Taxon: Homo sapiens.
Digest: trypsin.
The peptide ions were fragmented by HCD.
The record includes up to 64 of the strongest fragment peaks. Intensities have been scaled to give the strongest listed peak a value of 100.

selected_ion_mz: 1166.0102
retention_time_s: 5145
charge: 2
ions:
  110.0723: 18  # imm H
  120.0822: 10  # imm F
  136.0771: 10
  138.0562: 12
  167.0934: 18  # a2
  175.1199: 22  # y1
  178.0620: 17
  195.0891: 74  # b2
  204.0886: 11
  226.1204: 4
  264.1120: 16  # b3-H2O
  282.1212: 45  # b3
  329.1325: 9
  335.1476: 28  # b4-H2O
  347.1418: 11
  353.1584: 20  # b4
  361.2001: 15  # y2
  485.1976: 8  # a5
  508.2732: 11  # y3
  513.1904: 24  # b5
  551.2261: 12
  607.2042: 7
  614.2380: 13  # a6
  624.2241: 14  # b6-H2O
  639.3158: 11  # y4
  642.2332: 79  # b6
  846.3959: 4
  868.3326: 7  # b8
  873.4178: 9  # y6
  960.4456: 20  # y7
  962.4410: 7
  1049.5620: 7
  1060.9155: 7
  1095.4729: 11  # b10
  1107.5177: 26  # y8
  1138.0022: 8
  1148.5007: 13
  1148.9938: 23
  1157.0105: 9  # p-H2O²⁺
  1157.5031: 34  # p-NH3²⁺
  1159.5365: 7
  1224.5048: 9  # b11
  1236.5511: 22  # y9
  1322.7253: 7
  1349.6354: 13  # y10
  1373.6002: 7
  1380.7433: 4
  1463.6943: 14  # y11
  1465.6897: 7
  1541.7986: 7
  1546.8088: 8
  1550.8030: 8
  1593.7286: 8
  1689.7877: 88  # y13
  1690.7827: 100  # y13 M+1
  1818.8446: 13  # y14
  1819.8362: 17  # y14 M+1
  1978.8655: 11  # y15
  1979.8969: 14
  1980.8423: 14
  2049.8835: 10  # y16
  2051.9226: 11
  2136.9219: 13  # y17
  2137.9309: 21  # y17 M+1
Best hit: GHSAC(cam)EPENLEFSSFMFWR, probability 0.99
Modifications: carbamidomethylation on C5
Protein match: RNA-binding protein NOB1 (NOB1, Q9ULX3)
Species: Homo sapiens